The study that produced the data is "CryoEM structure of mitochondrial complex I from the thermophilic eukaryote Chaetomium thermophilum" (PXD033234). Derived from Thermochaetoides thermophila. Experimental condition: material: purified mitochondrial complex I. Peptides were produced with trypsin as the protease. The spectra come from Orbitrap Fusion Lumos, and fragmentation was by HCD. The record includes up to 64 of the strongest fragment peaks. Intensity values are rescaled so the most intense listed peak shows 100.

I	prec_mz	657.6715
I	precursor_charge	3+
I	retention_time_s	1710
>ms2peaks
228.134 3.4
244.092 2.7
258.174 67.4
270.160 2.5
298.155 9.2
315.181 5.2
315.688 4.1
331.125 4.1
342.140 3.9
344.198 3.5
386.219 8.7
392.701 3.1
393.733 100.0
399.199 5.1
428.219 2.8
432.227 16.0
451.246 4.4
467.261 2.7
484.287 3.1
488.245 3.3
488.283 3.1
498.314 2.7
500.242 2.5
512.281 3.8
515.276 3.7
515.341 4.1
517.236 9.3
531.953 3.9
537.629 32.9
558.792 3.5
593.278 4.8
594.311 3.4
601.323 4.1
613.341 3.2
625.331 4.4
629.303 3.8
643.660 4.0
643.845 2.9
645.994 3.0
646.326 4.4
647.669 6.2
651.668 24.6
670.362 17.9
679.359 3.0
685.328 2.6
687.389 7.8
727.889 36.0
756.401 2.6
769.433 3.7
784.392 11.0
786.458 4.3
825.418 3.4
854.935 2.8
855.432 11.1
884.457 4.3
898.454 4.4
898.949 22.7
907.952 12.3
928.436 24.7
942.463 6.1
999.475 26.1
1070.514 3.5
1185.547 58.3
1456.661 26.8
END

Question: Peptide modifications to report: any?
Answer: None to report.

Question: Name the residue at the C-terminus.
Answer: Arginine, R.

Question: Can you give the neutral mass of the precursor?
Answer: Evaluating 3 × (m/z − 1.00728) gives 1969.993 Da.

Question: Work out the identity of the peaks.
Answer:
244.092: int(GAD)
258.174: y4++
315.688: y5++
331.125: int(SGAD)
344.198: y6++
392.701: b8++
393.733: y7++
428.219: b9++
451.246: y8++
498.314: y4-NH3
500.242: b11++
515.276: y10++
515.341: y4
517.236: b5
558.792: y11++
593.278: b13++
594.311: y12++
613.341: y5-NH3
643.845: y13++
651.668: prec-H2O+++
670.362: y6-NH3
679.359: y14++
685.328: b7
687.389: y6
727.889: y15++
756.401: a8
769.433: y7-NH3
784.392: b8
786.458: y7
854.935: y17-NH3++
855.432: b9
884.457: y8-NH3
898.454: y18-NH3++
898.949: b19++
942.463: b10
1070.514: b12
1185.547: b13
1456.661: b16

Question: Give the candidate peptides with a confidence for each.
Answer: ASSDRPAVASGADVGDALRR
Posterior probability: 0.99

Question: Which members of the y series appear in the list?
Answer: y4, y5, y6, y7, y8, y10, y11, y12, y13, y14 and y15.

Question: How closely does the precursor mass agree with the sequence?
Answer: The computed m/z is 657.6716; the error is therefore -0.1 ppm.